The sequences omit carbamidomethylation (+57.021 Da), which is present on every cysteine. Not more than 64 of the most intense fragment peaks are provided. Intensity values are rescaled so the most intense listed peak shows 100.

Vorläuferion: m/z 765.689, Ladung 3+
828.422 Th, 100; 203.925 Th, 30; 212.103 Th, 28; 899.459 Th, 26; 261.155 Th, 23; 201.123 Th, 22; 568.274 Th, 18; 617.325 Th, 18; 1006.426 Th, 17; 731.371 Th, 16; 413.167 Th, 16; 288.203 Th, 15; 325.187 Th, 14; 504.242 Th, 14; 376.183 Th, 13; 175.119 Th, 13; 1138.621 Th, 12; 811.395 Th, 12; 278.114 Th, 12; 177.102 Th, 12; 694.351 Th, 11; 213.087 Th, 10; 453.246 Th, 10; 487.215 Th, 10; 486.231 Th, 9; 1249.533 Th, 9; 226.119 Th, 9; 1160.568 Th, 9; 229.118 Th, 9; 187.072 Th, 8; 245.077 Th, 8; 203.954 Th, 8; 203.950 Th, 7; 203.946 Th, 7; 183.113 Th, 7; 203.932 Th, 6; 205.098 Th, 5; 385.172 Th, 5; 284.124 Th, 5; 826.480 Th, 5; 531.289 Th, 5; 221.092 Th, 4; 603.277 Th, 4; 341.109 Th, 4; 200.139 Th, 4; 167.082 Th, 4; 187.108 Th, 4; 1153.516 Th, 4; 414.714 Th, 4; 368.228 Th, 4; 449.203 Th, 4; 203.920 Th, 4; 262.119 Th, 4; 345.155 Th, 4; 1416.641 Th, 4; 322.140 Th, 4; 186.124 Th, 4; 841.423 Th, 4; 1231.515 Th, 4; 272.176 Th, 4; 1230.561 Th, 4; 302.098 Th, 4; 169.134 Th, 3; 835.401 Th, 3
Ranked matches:
- YGIDATNVGDEGGFAPNIQDNK (confidence 0.99)
Elemental formula: C98H147N27O37; Order not fixed by the main ion series: Y1-G2, I3-D4, A5-E11, N21-K22
Identified fragments:
828.422 Th, 100 <y7>; 203.925 Th, 30 <unassigned>; 212.103 Th, 28 <PN internal>; 899.459 Th, 26 <y8>; 261.155 Th, 23 <y2>; 201.123 Th, 22 <ID-CO internal>; 568.274 Th, 18 <PNIQD internal>; 617.325 Th, 18 <y5>; 1006.426 Th, 17 <unassigned>; 731.371 Th, 16 <y6>; 413.167 Th, 16 <unassigned>; 288.203 Th, 15 <unassigned>; 325.187 Th, 14 <PNI internal>; 504.242 Th, 14 <y4>; 376.183 Th, 13 <y3>; 175.119 Th, 13 <unassigned>; 1138.621 Th, 12 <unassigned>; 811.395 Th, 12 <y7-NH3>; 278.114 Th, 12 <unassigned>; 177.102 Th, 12 <GF-CO internal>; 694.351 Th, 11 <unassigned>; 213.087 Th, 10 <unassigned>; 453.246 Th, 10 <PNIQ internal>; 487.215 Th, 10 <y4-NH3>; 486.231 Th, 9 <y4-H2O>; 1249.533 Th, 9 <b13>; 226.119 Th, 9 <unassigned>; 1160.568 Th, 9 <y11>; 229.118 Th, 9 <ID internal>; 187.072 Th, 8 <DA internal>; 245.077 Th, 8 <DE internal>; 203.954 Th, 8 <unassigned>; 203.950 Th, 7 <unassigned>; 203.946 Th, 7 <unassigned>; 183.113 Th, 7 <unassigned>; 203.932 Th, 6 <unassigned>; 205.098 Th, 5 <GF internal>; 385.172 Th, 5 <unassigned>; 284.124 Th, 5 <unassigned>; 826.480 Th, 5 <unassigned>; 531.289 Th, 5 <unassigned>; 221.092 Th, 4 <b2>; 603.277 Th, 4 <b6-H2O>; 341.109 Th, 4 <unassigned>; 200.139 Th, 4 <unassigned>; 167.082 Th, 4 <unassigned>; 187.108 Th, 4 <unassigned>; 1153.516 Th, 4 <unassigned>; 414.714 Th, 4 <y7 2+>; 368.228 Th, 4 <unassigned>; 449.203 Th, 4 <b4>; 203.920 Th, 4 <unassigned>; 262.119 Th, 4 <GGF internal>; 345.155 Th, 4 <unassigned>; 1416.641 Th, 4 <unassigned>; 322.140 Th, 4 <unassigned>; 186.124 Th, 4 <unassigned>; 841.423 Th, 4 <unassigned>; 1231.515 Th, 4 <b13-H2O>; 272.176 Th, 4 <unassigned>; 1230.561 Th, 4 <unassigned>; 302.098 Th, 4 <GDE internal>; 169.134 Th, 3 <unassigned>; 835.401 Th, 3 <unassigned>

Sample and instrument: The proteins underwent trypsin digestion. Recorded on Q Exactive.